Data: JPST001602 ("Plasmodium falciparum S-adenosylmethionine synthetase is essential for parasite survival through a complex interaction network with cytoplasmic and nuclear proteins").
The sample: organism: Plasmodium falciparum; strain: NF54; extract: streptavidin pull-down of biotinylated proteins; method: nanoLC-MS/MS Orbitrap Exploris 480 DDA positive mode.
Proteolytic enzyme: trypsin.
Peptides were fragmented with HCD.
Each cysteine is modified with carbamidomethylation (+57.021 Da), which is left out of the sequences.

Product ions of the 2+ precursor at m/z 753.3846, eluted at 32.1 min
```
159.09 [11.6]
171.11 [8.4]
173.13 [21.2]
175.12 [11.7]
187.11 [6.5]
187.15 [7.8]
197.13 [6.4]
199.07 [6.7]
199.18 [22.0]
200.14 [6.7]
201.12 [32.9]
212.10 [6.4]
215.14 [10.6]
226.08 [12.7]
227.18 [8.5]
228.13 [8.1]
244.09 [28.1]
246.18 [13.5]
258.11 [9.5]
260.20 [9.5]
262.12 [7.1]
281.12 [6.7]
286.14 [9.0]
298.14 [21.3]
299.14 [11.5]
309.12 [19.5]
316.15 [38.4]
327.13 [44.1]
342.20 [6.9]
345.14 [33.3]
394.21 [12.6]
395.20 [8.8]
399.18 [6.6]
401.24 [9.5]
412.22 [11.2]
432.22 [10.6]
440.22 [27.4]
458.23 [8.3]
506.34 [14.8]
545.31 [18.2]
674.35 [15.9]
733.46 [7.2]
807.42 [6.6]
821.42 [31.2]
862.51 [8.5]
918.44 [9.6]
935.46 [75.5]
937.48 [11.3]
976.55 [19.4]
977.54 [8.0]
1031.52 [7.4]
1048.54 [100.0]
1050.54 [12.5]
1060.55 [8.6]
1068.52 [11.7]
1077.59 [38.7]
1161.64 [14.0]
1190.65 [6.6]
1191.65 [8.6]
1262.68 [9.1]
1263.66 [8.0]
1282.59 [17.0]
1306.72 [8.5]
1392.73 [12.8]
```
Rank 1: ENTIINFEIQER, firm, 99%
Molecular formula: C65H104N18O23
Monoisotopic mass: 1504.7522 Da
Precursor mass error: +1.6 ppm
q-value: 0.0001
Residues whose order the peaks leave open: E1-N2, Q10-E11
Matched peaks: {"y1": 175.12, "TI-CO internal": 187.15, "TI-H2O internal": 197.13, "II-CO internal": 199.18, "IN-CO internal": 200.14, "TI internal": 215.14, "b2-H2O": 226.08, "II internal": 227.18, "IN internal": 228.13, "b2": 244.09, "QE internal": 258.11, "b3-H2O": 327.13, "b3": 345.14, "y3": 432.22, "b4-H2O": 440.22, "b4": 458.23, "y4": 545.31, "y5": 674.35, "y6": 821.42, "y7-NH3": 918.44, "y7": 935.46, "y8-NH3": 1031.52, "y8": 1048.54, "y9": 1161.64, "y10": 1262.68}
Another precursor seems to contribute: ISDITNEQVFLVK (2+), giving b2 201.12, y2 246.18, b3 316.15, y4 506.34, y6 733.46, y7 862.51, y8 976.55, y9 1077.59, y12 1392.73